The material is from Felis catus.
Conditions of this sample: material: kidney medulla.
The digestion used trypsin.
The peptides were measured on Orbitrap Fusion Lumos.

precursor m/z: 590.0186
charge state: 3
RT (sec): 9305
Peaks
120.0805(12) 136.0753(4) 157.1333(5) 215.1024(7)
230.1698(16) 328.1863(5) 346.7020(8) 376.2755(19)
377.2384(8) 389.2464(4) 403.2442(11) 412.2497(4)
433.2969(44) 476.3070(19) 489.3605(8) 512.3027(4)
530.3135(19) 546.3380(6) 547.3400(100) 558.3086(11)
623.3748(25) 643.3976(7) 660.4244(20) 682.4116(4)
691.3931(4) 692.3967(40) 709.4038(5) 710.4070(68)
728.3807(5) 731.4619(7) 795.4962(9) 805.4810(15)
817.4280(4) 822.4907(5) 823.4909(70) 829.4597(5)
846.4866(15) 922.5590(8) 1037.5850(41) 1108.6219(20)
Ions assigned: 376.2755 [y1+ +K[TMT6plex]], 433.2969 [y2+ +G], 547.3400 [y3+ +N], 660.4244 [y4+ +I], 731.4619 [y5+ +A], 846.4866 [y6+ +D], 377.2384 [b1+ +[TMT6plex]-F], 476.3070 [b2+ +V], 623.3748 [b3+ +F], 710.4070 [b4+ +S], 823.4909 [b5+ +L], 922.5590 [b6+ +V], 1037.5850 [b7+ +D], 1108.6219 [b8+ +A], 530.3135 [y3-NH3+], 643.3976 [y4-NH3+], 829.4597 [y6-NH3+], 692.3967 [b4-H2O+], 805.4810 [b5-H2O+], 682.4116 [a4+], 795.4962 [a5+], 215.1024 [int. VD], 328.1863 [int. LVD], 120.0805 [imm. F], 230.1698 [tag ion]
Match: [TMT6plex]-FVFSLVDAINGK[TMT6plex]
Confidence: 99%
PTMs: a TMT 6/10/11-plex tag on the N-terminus and a TMT 6/10/11-plex tag on K12 | Chemical formula: C78[13C]8H136N16[15N]2O21 | Monoisotopic mass: 1767.0337 Da | Mass error: +0.2 ppm | Matched intensity: 87% | Backbone bonds with an ion: 11 of 11 | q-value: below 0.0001 | Protein match: Malate dehydrogenase, mitochondrial (MDH2, K0J107) | Taxon: Felis catus | Observed mass: 1767.034 Da